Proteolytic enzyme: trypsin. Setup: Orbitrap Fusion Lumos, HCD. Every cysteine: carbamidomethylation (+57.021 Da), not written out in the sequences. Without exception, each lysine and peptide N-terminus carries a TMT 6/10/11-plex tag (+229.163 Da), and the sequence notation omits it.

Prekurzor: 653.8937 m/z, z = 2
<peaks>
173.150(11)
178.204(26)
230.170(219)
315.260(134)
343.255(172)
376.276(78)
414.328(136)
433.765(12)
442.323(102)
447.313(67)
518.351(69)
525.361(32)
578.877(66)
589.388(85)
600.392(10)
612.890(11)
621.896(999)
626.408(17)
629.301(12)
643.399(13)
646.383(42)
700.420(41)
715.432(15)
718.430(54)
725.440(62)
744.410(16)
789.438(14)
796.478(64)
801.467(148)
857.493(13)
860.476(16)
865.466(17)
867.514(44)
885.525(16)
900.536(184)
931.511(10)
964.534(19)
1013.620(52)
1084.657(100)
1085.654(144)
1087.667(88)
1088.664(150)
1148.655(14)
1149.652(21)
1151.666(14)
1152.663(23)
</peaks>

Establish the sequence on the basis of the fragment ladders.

The precursor's neutral mass is 1305.773 Da, given m/z 653.8937 and charge 2+.

In the y series, reading runs from the C-terminus and begins at water plus a proton (19.018):
y1 376.276: +357.258 = K(+229.16)
y2 447.313: +71.037 = A
y3 518.351: +71.038 = A
y4 589.388: +71.037 = A
y5 718.430: +129.042 = E
y6 865.466: +147.036 = M(+15.99)
y7 964.534: +99.068 = V
Going from the last y ion to the whole peptide (MH+): 342.25 = L/I with the terminal +229.16

With a proton (1.007) as the starting point, the b ladder from the N-terminus reads:
b1 343.255: +342.248 = L/I with the terminal +229.16
b2 442.323: +99.068 = V
b? 789.438: +347.115 = an unresolved gap
b? 860.476: +71.038 = A
b? 931.511: +71.035 = A
Difference between MH+ less water and the last b ion: 357.26 = K(+229.16)

The matching sequence is IVM(+15.99)EAAAK, which has a calculated mass of 1305.773 Da. The mass differences alone cannot distinguish L from I.

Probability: 99%
Ions assigned:
621.896  parent-CH4SO^2
230.170  intact tag
900.536  y7-CH4SO
343.255  b1
801.467  y6-CH4SO
414.328  a2
315.260  a1
442.323  b2
589.388  y4
376.276  y1
518.351  y3
447.313  y2
796.478  b6-CH4SO
725.440  b5-CH4SO
718.430  y5
867.514  b7-CH4SO
700.420  y5-H2O
525.361  b3-CH4SO
964.534  y7
865.466  y6
860.476  b6
789.438  b5
931.511  b7